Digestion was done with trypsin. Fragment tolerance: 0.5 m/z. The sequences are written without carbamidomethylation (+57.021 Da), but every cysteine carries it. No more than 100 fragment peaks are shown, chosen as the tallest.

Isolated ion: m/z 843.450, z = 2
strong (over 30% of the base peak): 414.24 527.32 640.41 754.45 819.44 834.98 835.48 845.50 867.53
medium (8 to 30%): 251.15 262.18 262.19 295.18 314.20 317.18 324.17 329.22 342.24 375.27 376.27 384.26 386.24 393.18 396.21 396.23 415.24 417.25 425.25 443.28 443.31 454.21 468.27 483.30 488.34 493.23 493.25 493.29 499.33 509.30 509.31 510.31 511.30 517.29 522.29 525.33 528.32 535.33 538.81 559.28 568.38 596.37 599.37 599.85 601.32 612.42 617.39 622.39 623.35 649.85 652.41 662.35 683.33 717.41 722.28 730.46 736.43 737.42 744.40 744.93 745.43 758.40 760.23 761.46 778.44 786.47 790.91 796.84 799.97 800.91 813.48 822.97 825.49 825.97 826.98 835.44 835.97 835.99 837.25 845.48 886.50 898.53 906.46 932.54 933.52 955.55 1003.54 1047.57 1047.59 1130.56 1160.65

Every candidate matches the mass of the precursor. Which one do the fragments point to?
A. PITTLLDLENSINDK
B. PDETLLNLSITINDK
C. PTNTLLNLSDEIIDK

The answer is C. Matched b and y fragment ions: 8 for A, 10 for B and 12 for C.

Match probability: 99%
Assignments:
m/z 262.18: y2
m/z 295.18: b3-H2O
m/z 375.27: y3
m/z 386.24: a4
m/z 396.23: b4-H2O
m/z 414.24: b4
m/z 488.34: y4
m/z 499.33: a5
m/z 509.31: b5-H2O
m/z 527.32: b5
m/z 528.32: b5+i
m/z 599.37: y5-H2O
m/z 612.42: a6
m/z 617.39: y5
m/z 622.39: b6-H2O
m/z 640.41: b6
m/z 736.43: b7-H2O
m/z 737.42: b7-NH3
m/z 754.45: b7
m/z 819.44: y7
m/z 867.53: b8
m/z 932.54: y8